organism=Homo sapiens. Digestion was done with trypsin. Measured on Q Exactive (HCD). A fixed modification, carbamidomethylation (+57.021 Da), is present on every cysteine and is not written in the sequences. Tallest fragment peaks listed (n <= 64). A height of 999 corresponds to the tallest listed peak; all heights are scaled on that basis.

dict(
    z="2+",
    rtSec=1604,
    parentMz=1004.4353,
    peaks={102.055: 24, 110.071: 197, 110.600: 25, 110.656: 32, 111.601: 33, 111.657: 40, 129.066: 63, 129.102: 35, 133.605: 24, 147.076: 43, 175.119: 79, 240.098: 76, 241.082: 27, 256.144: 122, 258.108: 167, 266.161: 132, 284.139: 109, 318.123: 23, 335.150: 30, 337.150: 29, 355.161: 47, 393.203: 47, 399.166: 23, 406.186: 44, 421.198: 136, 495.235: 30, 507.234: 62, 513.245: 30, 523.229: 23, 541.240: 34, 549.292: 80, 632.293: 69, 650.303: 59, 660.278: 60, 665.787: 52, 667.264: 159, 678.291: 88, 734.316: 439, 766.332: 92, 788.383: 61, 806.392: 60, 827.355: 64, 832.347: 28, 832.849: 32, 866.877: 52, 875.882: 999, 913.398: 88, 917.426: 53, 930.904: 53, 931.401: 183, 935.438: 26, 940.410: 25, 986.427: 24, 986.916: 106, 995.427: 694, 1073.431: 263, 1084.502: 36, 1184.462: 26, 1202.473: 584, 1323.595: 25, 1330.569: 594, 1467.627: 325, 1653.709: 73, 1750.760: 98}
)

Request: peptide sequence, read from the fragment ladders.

Precursor m/z 1004.4353 at 2+ works out to 2006.856 Da neutral mass.

Starting from water plus a proton (19.018), the y series reads from the C-terminus:
y1 175.119: +156.101 = R
y2 335.150: +160.031 = C(+57.02)
y3 406.186: +71.036 = A
y4 507.234: +101.048 = T
y5 667.264: +160.030 = C(+57.02)
y6 766.332: +99.068 = V
y7 913.398: +147.066 = F
y8 1073.431: +160.033 = C(+57.02)
y9 1202.473: +129.042 = E
y10 1330.569: +128.096 = K
y11 1467.627: +137.058 = H
y12 1653.709: +186.082 = W
y13 1750.760: +97.051 = P
From the last y ion up to MH+: 257.10 = a mass that would fit A + W, or C(+57.02) + P, or E + Q

Take a proton (1.007) as the start and read the b series from the N-terminus:
b2 258.108: +257.101 = a mass that would fit A + W, or C(+57.02) + P, or E + Q
b3 355.161: +97.053 = P
b4 541.240: +186.079 = W
b6 806.392: +265.152 = a mass that would fit H + K
b7 935.438: +129.046 = E

These steps get as far as <gap 257.101>PWHKECFVCTACR, leaving the gaps open.

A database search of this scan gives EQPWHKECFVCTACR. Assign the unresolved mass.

The gap of 257.101 is EQ, calculated 257.101.
Peptide mass: 2006.855 Da (calculated).

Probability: 99%
Matched peaks: 102.055: a1+; 110.071: immonium H; 175.119: y1+; 240.098: b2-H2O+; 241.082: b2-NH3+; 256.144: int PW-CO; 258.108: b2+; 266.161: int HK; 284.139: int PW; 318.123: y2-NH3+; 335.150: y2+; 337.150: b3-H2O+; 355.161: b3+; 406.186: y3+; 421.198: int PWH; 507.234: y4+; 513.245: a4+; 523.229: b4-H2O+; 541.240: b4+; 549.292: int PWHK; 665.787: y10++; 667.264: y5+; 734.316: y11++; 766.332: y6+; 788.383: b6-H2O+; 806.392: b6+; 827.355: y12++; 866.877: y13-H2O++; 875.882: y13++; 913.398: y7+; 917.426: b7-H2O+; 930.904: y14-H2O++; 931.401: y14-NH3++; 935.438: b7+; 995.427: precursor-H2O++; 1073.431: y8+; 1184.462: y9-H2O+; 1202.473: y9+; 1323.595: b10-H2O+; 1330.569: y10+; 1467.627: y11+; 1653.709: y12+; 1750.760: y13+